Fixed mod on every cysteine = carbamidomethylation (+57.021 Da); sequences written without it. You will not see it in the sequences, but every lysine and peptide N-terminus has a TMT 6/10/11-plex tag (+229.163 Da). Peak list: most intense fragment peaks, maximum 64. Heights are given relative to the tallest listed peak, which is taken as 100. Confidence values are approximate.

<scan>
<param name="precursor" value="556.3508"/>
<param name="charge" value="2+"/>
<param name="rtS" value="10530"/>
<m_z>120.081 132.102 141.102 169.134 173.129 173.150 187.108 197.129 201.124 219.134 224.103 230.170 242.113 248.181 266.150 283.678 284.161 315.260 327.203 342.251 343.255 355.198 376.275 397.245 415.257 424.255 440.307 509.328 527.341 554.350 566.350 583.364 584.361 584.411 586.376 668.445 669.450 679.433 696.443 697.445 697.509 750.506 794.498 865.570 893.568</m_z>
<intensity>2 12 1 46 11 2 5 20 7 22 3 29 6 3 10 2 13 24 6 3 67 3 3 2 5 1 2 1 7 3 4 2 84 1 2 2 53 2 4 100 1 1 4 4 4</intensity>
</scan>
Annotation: {"y_1": 132.10, "y_2": 219.13, "y_4": 415.26, "b_1": 343.26, "b_2": 440.31, "b_3": 527.34, "b_4": 584.36, "b_5": 697.45, "b_6": 794.50, "b_7": 893.57, "y_2-H2O": 201.12, "y_4-H2O": 397.25, "b_3-H2O": 509.33, "b_4-H2O": 566.35, "b_5-H2O": 679.43, "a_1": 315.26, "a_5": 669.45, "a_7": 865.57, "PV-CO internal": 169.13, "VS internal": 187.11, "PV internal": 197.13, "PSG-H2O internal": 224.10, "PSG internal": 242.11, "PVS-H2O internal": 266.15, "PVS internal": 284.16, "PSGL internal": 355.20, "whole tag": 230.17}
Peptide candidates:
* LPSGLPVSL: 99%
Matched intensity: 91% | Cleavages seen: 8 of 8 | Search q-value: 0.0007 | Protein match: Lumican (LUM, P51884) | Species: Homo sapiens | Precursor neutral mass: 1110.687 Da | Order not shown by the fragments: none

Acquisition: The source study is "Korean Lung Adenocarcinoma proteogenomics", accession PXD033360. This sample is of Homo sapiens origin. Protease for the digest: trypsin. How were the spectra acquired? On Q Exactive, using HCD.